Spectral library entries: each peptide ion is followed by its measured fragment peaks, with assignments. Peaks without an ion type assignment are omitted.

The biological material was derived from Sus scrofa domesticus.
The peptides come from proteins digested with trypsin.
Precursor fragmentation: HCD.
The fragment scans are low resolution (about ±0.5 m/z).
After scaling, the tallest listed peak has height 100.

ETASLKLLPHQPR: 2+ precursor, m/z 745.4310
BEGIN PEAKS
213.16, 13.57 "b2-18"
231.13, 13.13 "b2"
255.14, 14.95 "y2-17"
272.11, 25.64 "y2"
284.09, 21.31 "b3-18"
302.26, 12.83 "b3"
371.18, 19.68 "b4-18"
389.18, 13.25 "b4"
400.17, 8.42 "y3"
474.17, 7.82 "a5"
494.76, 13.85 "y8^2"
502.25, 13.39 "b5"
595.06, 8.90 "y10^2"
634.32, 100.00 "y5"
635.33, 31.66 "y5 M+1"
681.09, 18.46 "y12^2"
725.47, 15.67 "b7-18"
730.40, 9.95 "y6-17"
736.82, 40.08 "prec-18^2"
856.54, 18.41 "b8"
857.40, 12.53 "b8 M+1"
860.48, 78.73 "y7"
861.49, 13.62 "y7 M+1"
988.56, 55.02 "y8"
989.51, 23.22 "y8 M+1"
1101.67, 13.67 "y9"
1102.58, 11.02 "y9 M+1"
END PEAKS
Posterior probability: 99%

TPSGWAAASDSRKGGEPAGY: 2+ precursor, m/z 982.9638
BEGIN PEAKS
159.14, 29.64 "immonium W"
171.17, 38.73 "a2"
199.13, 46.56 "b2"
315.14, 20.74 "a4"
325.28, 21.34 "b4-18"
343.12, 38.45 "b4"
407.23, 100.00 "y4"
408.18, 21.00 "y4 M+1"
501.18, 58.61 "a5"
529.24, 35.47 "b5"
653.33, 26.64 "b7-18"
671.23, 24.64 "b7"
840.44, 31.49 "y17^2"
932.86, 89.03 "y19^2"
944.37, 26.74 "b10"
945.47, 20.32 "b10 M+1"
1021.52, 69.02 "y10"
1022.43, 51.32 "y10 M+1"
1223.57, 71.38 "y12"
1224.56, 40.81 "y12 M+1"
1294.55, 68.86 "y13"
1347.56, 25.90 "y14-18"
1348.64, 33.47 "y14-17"
1365.64, 45.12 "y14"
1436.66, 32.69 "y15"
1437.66, 28.70 "y15 M+1"
END PEAKS
Posterior probability: 99%